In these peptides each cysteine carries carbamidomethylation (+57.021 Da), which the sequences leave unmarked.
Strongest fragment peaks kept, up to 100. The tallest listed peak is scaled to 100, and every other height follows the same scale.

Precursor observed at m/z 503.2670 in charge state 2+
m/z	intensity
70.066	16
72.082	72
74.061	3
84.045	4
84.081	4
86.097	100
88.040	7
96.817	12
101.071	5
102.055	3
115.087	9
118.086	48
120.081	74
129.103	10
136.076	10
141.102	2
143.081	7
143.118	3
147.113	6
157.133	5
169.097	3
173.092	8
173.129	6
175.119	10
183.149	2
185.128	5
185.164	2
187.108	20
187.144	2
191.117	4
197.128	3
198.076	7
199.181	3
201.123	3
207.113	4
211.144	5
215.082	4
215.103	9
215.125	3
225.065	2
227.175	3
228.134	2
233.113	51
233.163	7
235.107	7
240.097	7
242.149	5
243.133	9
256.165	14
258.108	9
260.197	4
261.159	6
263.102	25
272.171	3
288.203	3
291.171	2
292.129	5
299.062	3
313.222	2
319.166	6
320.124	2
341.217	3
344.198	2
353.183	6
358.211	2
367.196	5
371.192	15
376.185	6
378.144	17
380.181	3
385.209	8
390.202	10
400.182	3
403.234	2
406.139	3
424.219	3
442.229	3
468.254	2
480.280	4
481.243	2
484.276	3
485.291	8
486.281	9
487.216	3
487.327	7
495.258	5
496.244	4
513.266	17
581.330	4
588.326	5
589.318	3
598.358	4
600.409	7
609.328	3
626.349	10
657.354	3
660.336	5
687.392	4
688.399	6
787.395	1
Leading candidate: AAIEQLFDV - confident, 99%
Calculated monoisotopic mass: 1004.5179 Da; Mass error: +1.6 ppm; Matched intensity: 66%; Backbone bonds with an ion: 7 of 8; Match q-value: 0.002; Precursor neutral mass: 1004.519 Da; Residues whose order the peaks leave open: none
Peak assignments: 118.086 = y1, 233.113 = y2, 380.181 = y3, 143.081 = b2, 256.165 = b3, 385.209 = b4, 513.266 = b5, 626.349 = b6, 215.103 = y2-H2O, 367.196 = b4-H2O, 495.258 = b5-H2O, 496.244 = b5-NH3, 609.328 = b6-NH3, 115.087 = a2, 598.358 = a6, 157.133 = internal AI-CO, 185.128 = internal AI, 233.163 = internal LF-CO, 235.107 = internal FD-CO, 240.097 = internal EQ-H2O, 242.149 = internal QL, 243.133 = internal IE, 258.108 = internal EQ, 261.159 = internal LF, 263.102 = internal FD, 353.183 = internal IEQ-H2O, 371.192 = internal IEQ, 376.185 = internal LFD, 442.229 = internal AIEQ, 484.276 = internal IEQL, 72.082 = imm. V, 84.045 = imm. E-H2O, 86.097 = imm. L/I, 88.040 = imm. D, 101.071 = imm. Q, 102.055 = imm. E, 120.081 = imm. F

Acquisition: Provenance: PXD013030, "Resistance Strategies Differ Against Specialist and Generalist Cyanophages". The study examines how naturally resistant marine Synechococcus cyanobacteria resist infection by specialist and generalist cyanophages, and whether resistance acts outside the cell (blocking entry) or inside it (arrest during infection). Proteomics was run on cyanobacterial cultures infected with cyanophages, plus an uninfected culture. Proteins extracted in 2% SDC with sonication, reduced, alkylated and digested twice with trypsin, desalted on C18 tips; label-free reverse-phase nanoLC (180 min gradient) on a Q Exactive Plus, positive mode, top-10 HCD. Digestion enzyme: trypsin. MS2 fragmentation method: HCD.